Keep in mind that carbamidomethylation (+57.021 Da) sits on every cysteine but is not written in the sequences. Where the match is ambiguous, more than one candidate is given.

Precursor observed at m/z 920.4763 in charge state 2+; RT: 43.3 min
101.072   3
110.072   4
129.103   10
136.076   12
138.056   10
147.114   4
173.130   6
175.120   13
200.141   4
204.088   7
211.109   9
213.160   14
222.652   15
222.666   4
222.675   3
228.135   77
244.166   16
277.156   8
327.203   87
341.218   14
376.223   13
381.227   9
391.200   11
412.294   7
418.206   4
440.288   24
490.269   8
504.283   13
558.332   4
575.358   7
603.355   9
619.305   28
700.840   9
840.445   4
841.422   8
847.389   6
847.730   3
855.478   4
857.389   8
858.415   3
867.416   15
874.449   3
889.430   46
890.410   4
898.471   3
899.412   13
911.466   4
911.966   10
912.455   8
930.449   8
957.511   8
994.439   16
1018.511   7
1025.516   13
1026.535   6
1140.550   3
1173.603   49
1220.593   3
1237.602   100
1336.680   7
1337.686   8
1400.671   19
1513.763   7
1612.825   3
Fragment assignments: 101.072: imm. Q, 110.072: imm. H, 129.103: y1-H2O, 136.076: imm. Y, 147.114: y1, 200.141: a2, 211.109: b2-NH3, 213.160: internal-VL, 228.135: b2, 244.166: y2, 277.156: internal-LY, 327.203: b3, 341.218: internal-QVL, 376.223: internal-VLY, 381.227: y3, 412.294: a4, 440.288: b4, 504.283: internal-QVLY, 575.358: a5, 603.355: b5, 619.305: y11 2+, 700.840: y12 2+, 840.445: y7, 911.466: prec-H2O 2+, 911.966: prec-NH3 2+, 1025.516: y9, 1140.550: y10, 1173.603: y11-CH4SO, 1220.593: y11-NH3, 1237.602: y11, 1400.671: y12, 1513.763: y13, 1612.825: y14
Candidates:
1) VQVLYPDGQAQM(ox)IHPK | 0.99
PTMs: oxidation on M12; Formula: C82H130N22O24S; Bonds covered: 10 of 15; Protein's organism: Homo sapiens; Measured neutral mass: 1838.938 Da; Order taken from the database: V1-Q2, G8-Q9, A10-I13

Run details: Sample origin: Homo sapiens. Sample details: material: bladder tissue; method: LC-MS/MS, Q Exactive HF. Protein digestion was performed with trypsin. Dissociation method: HCD.